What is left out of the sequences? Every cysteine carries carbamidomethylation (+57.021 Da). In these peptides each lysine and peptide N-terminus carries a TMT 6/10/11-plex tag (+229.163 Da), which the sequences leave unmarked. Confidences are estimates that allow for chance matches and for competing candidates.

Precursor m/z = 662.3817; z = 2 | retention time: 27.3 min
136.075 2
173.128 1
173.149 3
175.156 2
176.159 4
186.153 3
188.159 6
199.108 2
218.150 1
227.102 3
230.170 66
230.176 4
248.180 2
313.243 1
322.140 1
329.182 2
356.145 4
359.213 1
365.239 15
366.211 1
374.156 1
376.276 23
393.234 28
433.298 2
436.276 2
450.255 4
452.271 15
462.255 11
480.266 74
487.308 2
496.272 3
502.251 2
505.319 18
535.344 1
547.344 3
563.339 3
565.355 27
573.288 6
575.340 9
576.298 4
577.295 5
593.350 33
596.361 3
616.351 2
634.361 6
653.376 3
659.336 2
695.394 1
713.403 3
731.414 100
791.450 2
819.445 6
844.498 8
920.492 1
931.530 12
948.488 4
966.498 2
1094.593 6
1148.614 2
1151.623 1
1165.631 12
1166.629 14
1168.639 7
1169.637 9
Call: YSIPEEK
Match probability: 0.99
PTMs: only the fixed ones | Theoretical neutral mass: 1322.7488 Da | Error: +0.1 ppm | Intensity explained: 79% | Precursor neutral mass: 1322.749 Da | Order not shown by the fragments: none
Fragment ions: imm. Y 136.075, int PE-CO 199.108, int PE 227.102, whole tag 230.170, int PEE 356.145, a1 365.239, y4^2+ 366.211, y1 376.276, b1 393.234, a2 452.271, b2-H2O 462.255, b2 480.266, y2-H2O 487.308, y2 505.319, a3 565.355, b3-H2O 575.340, b3 593.350, y3-H2O 616.351, y3 634.361, prec-H2O^2+ 653.376, y4-H2O 713.403, y4 731.414, a5 791.450, b5 819.445, y5 844.498, a6 920.492, y6 931.530, b6 948.488

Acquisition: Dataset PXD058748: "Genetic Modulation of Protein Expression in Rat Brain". The sample analysed here came from Rattus norvegicus. The sample: material: whole brain. The protein sample was treated with trypsin for digestion. Instrument: Orbitrap Fusion; fragmentation: HCD.